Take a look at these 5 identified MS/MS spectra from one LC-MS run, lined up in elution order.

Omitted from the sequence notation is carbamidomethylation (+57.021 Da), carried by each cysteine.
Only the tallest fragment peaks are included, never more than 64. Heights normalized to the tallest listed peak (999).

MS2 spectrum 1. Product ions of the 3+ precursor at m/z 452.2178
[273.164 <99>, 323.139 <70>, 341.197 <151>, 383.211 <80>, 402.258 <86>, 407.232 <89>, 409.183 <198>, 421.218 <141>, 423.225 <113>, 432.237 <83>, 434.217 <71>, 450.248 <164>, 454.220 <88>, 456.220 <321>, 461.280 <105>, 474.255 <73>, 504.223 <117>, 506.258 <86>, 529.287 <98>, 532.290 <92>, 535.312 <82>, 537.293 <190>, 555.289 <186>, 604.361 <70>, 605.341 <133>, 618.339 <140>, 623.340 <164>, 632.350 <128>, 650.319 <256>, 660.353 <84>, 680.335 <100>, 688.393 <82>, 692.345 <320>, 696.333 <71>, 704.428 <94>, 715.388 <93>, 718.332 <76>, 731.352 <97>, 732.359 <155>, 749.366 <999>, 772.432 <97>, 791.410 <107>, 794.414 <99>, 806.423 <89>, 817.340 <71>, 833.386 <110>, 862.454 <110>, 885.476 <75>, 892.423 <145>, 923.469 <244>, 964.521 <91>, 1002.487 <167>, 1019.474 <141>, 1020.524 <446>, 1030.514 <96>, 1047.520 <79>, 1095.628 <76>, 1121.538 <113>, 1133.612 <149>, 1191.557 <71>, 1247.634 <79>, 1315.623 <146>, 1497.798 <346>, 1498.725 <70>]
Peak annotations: 892.423 -> y7 | 618.339 -> y5 | 504.223 -> y8 2+ | 1191.557 -> y10
Likeliest peptide: YALDNCKDDLK - very likely, 90%
Mods: only the fixed ones
Calculated monoisotopic mass: 1353.6235 Da
Cleavages seen: 4 of 10
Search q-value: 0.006
Neutral mass: 1353.632 Da

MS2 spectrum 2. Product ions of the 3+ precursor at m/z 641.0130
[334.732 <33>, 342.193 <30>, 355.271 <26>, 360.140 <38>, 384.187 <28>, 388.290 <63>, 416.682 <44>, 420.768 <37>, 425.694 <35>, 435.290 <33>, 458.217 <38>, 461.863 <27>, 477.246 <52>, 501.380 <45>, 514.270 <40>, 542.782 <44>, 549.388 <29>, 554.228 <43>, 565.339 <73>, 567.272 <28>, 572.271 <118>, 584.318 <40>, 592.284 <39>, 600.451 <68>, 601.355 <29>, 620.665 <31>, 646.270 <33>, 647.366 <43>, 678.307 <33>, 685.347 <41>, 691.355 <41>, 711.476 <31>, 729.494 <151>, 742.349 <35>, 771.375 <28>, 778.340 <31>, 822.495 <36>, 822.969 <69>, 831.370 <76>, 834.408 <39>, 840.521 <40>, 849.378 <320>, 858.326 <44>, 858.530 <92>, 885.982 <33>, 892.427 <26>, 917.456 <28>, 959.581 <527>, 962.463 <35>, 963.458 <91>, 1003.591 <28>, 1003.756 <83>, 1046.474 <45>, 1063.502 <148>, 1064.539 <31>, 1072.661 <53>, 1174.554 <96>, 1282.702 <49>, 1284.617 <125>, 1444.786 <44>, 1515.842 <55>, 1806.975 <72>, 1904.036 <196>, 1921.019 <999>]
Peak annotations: 959.581 -> y8 | 849.378 -> b8 | 729.494 -> y6 | 1063.502 -> b10 | 1174.554 -> b11-H2O | 858.530 -> y7 | 831.370 -> b8-H2O | 565.339 -> y10 2+ | 1806.975 -> y16 | 600.451 -> y5 | 388.290 -> y3 | 1515.842 -> y14 | 1072.661 -> y9 | 477.246 -> b4 | 501.380 -> y4 | 1046.474 -> b10-NH3 | 1444.786 -> y13 | 416.682 -> b8-NH3 2+ | 840.521 -> y7-H2O | 592.284 -> b5 | 360.140 -> TEE internal | 420.768 -> y7-H2O 2+ | 962.463 -> b9 | 711.476 -> y6-H2O | 355.271 -> IIK internal
Likeliest peptide: NYKADAEGITEEVIIKK - near certain, 99%
Mods: none
Calculated monoisotopic mass: 1920.0204 Da
Cleavages seen: 12 of 16
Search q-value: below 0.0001
Neutral mass: 1920.017 Da

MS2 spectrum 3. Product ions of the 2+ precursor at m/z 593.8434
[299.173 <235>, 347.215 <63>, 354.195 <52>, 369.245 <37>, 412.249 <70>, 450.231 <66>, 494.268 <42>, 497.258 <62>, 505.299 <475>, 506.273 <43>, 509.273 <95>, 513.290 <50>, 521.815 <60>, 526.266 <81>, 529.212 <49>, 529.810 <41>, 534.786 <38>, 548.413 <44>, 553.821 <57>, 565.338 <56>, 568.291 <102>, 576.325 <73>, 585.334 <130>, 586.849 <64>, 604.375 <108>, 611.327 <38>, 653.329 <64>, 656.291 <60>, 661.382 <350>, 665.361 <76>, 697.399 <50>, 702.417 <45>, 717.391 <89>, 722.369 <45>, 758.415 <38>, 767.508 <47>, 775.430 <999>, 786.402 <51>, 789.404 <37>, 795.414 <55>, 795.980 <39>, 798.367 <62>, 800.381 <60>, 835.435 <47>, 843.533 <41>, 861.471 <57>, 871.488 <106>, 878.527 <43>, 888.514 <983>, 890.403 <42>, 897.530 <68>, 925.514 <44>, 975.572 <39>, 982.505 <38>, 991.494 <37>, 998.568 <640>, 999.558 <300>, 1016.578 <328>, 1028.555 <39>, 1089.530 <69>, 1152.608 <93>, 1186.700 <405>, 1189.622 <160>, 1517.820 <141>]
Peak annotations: 775.430 -> y8 | 888.514 -> y9 | 998.568 -> y10-H2O | 505.299 -> y5 | 661.382 -> y7 | 1016.578 -> y10 | 999.558 -> y10-NH3 | 299.173 -> b3 | 585.334 -> parent-NH3 2+ | 604.375 -> y6 | 871.488 -> y9-NH3 | 509.273 -> b5-NH3 | 665.361 -> b7-NH3 | 412.249 -> b4 | 565.338 -> y11 2+ | 722.369 -> b8-NH3 | 758.415 -> y8-NH3
Likeliest peptide: GIQLNGVGTSIK - near certain, 99%
Mods: none
Calculated monoisotopic mass: 1185.6717 Da
Cleavages seen: 7 of 11
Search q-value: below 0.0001
Neutral mass: 1185.672 Da

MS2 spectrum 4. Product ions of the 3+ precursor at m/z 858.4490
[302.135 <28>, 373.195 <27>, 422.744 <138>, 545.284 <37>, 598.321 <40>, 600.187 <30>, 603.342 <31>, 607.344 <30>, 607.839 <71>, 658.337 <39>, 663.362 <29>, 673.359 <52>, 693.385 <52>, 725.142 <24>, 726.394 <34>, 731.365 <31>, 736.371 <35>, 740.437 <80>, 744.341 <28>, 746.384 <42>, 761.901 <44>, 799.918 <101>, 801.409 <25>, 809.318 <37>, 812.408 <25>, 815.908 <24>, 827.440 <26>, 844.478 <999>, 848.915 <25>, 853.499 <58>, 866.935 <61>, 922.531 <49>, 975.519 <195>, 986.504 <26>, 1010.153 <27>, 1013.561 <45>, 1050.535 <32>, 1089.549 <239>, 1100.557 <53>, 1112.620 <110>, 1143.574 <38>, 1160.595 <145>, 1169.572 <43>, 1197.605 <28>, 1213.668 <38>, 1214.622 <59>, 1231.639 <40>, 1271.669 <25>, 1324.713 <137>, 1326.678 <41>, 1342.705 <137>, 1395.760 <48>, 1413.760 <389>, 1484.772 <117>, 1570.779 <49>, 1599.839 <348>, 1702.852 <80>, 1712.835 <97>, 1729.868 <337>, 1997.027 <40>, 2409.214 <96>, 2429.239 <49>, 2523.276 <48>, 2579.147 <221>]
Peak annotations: 844.478 -> y8 | 1413.760 -> b13 | 1729.868 -> b16 | 1089.549 -> y10 | 975.519 -> y9 | 1160.595 -> y11 | 422.744 -> y8 2+ | 1324.713 -> b12-H2O | 1342.705 -> b12 | 1484.772 -> b14 | 1112.620 -> b10 | 799.918 -> b15 2+ | 1712.835 -> b16-NH3 | 2409.214 -> b23-H2O | 740.437 -> b7 | 1214.622 -> y12-NH3 | 853.499 -> b8 | 1013.561 -> b9 | 598.321 -> b11-H2O 2+ | 1231.639 -> y12 | 1143.574 -> y11-NH3 | 1213.668 -> b11 | 545.284 -> y10 2+ | 731.365 -> y14 2+ | 607.344 -> b11 2+ | 302.135 -> TEA internal | 827.440 -> y8-NH3 | 986.504 -> y19-H2O 2+
Likeliest peptide: KLIDNGVLCVTEAANMPSTLDAIK - very likely, 90%
Mods: only the fixed ones
Calculated monoisotopic mass: 2572.3241 Da
Cleavages seen: 10 of 23
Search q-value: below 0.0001
Neutral mass: 2572.325 Da

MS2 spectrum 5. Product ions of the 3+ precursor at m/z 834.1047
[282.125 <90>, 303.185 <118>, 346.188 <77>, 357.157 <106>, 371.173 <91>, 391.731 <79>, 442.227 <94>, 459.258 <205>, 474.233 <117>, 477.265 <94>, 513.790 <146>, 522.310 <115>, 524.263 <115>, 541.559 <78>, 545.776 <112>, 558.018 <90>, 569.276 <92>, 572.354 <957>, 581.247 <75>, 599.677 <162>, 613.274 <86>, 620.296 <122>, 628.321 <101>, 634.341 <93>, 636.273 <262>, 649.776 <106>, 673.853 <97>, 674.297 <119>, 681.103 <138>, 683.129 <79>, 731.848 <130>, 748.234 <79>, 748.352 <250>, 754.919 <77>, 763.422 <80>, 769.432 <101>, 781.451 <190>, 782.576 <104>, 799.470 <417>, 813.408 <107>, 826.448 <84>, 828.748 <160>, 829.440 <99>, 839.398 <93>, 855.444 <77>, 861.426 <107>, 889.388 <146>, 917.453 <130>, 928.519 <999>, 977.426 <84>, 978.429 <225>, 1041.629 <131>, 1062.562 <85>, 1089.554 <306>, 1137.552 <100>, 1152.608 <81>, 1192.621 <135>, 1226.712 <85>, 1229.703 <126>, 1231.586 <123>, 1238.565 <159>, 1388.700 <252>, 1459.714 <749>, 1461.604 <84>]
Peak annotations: 928.519 -> y8 | 572.354 -> y5 | 1459.714 -> b14 | 799.470 -> y7 | 1089.554 -> b10 | 748.352 -> b7 | 620.296 -> b5 | 391.731 -> y7-NH3 2+ | 346.188 -> y3
Likeliest peptide: LDYIDGADLIANNAIEQVILNGR - very likely, 90%
Mods: none
Calculated monoisotopic mass: 2499.2969 Da
Cleavages seen: 8 of 22
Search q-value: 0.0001
Neutral mass: 2499.292 Da

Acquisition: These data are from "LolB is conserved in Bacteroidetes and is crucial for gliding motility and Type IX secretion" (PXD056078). The sample material stems from Flavobacterium johnsoniae. Cleaved with trypsin. Instrument = timsTOF Pro.